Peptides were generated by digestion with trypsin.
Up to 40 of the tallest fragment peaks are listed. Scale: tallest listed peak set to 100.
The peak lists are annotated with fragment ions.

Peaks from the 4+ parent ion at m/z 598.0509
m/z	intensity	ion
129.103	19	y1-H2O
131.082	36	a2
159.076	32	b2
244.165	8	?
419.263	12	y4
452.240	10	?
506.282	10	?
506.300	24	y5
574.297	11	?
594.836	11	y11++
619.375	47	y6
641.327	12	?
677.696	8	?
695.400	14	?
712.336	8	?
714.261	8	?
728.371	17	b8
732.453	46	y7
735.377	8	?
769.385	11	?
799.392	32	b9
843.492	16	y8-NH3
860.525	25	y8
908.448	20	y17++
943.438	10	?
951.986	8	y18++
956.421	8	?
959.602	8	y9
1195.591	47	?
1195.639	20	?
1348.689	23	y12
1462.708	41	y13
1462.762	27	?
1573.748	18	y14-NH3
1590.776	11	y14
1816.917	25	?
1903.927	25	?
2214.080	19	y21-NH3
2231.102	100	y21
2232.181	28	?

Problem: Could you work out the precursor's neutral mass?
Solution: The value is 2388.174 Da, the product of (m/z − 1.00728) and 4.

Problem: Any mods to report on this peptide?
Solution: Yes, namely carbamidomethylation on C12.

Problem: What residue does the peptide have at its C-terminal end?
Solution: Lysine, K.

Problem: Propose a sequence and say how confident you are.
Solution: SAAEKSPGAQNC[+57.0215]DNVQLISGSKK 0.99

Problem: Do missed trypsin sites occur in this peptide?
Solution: Missed after K5 and K22; count 2.

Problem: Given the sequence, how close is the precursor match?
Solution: The calculated m/z equals 598.0499; accordingly, the error equals +1.7 ppm.

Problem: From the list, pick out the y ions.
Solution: y4, y5, y6, y7, y8, y9, y11, y12, y13, y14, y17, y18 and y21.

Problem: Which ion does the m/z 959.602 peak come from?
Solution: The signal at m/z 959.602 corresponds to y9, namely the last 9 residues (VQLISGSKK), charge 1+.